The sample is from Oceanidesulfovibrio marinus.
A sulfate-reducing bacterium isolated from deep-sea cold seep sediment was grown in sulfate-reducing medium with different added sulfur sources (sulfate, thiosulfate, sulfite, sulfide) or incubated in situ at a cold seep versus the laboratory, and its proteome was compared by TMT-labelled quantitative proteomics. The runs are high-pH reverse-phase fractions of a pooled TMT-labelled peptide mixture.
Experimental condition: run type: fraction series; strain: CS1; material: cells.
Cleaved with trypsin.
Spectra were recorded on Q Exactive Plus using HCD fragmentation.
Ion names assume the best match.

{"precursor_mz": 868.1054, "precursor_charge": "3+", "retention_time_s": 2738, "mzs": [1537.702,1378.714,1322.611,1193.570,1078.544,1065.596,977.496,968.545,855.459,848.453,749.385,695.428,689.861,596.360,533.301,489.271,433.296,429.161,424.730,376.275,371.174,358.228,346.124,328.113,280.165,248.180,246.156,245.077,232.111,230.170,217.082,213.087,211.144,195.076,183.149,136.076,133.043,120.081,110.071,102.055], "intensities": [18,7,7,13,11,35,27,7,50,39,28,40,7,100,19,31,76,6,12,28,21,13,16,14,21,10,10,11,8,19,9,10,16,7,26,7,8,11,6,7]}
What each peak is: 596.360: y3, 433.296: y2, 855.459: y5, 695.428: y4, 848.453: b5, 1065.596: y7, 489.271: b2, 749.385: b4, 376.275: y1, 977.496: b6, 183.149: int PL-CO, 371.174: int PLC[Carbamidomethyl], 533.301: y7²⁺, 230.170: whole tag, 1537.702: b11, 346.124: int ETD, 211.144: int PL, 328.113: int ETD-H2O, 358.228: b1, 1193.570: b8, 1078.544: b7, 245.077: int DE, 217.082: int TD, 133.043: imm. C(cam), 1322.611: b9, 968.545: y6, 102.055: imm. E, 136.076: imm. Y
Proposed peptide: [TMT6plex]-QMPYVETDETNPLC[Carbamidomethyl]VYGK[TMT6plex] 99%
Modified residues: a TMT 6/10/11-plex tag on the N-terminus, carbamidomethylation on C14 and a TMT 6/10/11-plex tag on K18 | Calculated mass: 2601.2861 Da | Precursor error: +3.2 ppm | Matched intensity: 86% | Backbone bonds with an ion: 15 of 17 | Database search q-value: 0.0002 | Neutral mass: 2601.294 Da | Residues whose order the peaks leave open: P3-Y4, T10-N11